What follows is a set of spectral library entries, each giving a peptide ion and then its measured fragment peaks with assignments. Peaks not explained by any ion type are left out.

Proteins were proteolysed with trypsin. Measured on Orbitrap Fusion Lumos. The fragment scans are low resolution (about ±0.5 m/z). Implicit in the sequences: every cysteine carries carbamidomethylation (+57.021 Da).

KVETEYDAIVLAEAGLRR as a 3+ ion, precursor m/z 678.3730
572.64	4	y5
585.09	14	y11 2+
724.34	19	y13 2+
755.59	4	y7-NH3
772.55	3	y7
788.51	14	y14 2+
839.12	26	y15 2+
868.64	4	y8-NH3
885.69	4	y8
894.55	10	y16-H2O 2+
903.69	68	y16 2+
930.28	4	b17 2+
936.54	4	b8
953.35	100	y17 2+
967.66	4	y9-NH3
984.63	2	y9
1031.64	3	b9-H2O
1032.61	7	b9-NH3
1049.58	5	b9
1148.64	3	b10
Estimated confidence: high, 99%

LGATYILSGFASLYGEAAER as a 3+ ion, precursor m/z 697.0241
375.27	8	y3
398.42	6	y7 2+
446.29	15	y4
506.34	8	b5
575.32	14	y5
601.33	7	b6-H2O
619.41	14	b6
632.35	87	y6
679.43	5	y13 2+
714.44	5	b7-H2O
732.52	9	b7
795.42	100	y7
801.48	6	b8-H2O
876.53	11	b9
908.49	20	y8
979.56	5	y19-H2O 2+
995.53	34	y9
1005.59	6	b10-H2O
1023.62	13	b10
1066.58	15	y10
1076.66	6	b11-H2O
1094.62	8	b11
1163.69	24	b12-H2O
1181.71	10	b12
1276.76	5	b13-H2O
1357.68	8	y13
Estimated confidence: high, 99%